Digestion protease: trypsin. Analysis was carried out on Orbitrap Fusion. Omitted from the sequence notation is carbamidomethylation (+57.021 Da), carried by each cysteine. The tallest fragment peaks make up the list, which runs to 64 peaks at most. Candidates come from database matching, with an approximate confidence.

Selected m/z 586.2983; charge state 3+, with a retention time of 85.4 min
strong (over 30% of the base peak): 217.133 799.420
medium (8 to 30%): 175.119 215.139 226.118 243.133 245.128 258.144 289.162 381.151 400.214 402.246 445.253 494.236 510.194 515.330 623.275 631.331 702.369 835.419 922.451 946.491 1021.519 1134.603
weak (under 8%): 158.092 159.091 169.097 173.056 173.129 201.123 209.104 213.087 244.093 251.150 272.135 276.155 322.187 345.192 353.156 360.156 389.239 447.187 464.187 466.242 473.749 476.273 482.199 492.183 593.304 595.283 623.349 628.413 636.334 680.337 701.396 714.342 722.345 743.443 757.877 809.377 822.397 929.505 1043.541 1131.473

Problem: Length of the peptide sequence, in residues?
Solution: 16 residues.

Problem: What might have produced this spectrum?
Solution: IEGDAHLVSPDFSLEK
Confidence: almost certain

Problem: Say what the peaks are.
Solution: [(215.139, "a(2)"), (243.133, "b(2)"), (244.093, "internal GDA"), (258.144, "y(2)-H2O"), (276.155, "y(2)"), (322.187, "internal AHL"), (360.156, "internal PDF"), (381.151, "internal GDAH"), (389.239, "y(3)"), (447.187, "internal SPDF"), (476.273, "y(4)"), (595.283, "a(6)"), (623.275, "b(6)"), (636.334, "y(11)++"), (757.877, "y(14)++"), (822.397, "y(15)++"), (1021.519, "y(9)"), (1134.603, "y(10)")]
Another precursor seems to contribute: GKDMLDGGAGNDLLIGGR (3+), giving y(1) 175.119, y(3) 289.162, y(4) 402.246, y(5) 515.330, y(6) 628.413, y(7) 743.443, b(12) 1131.473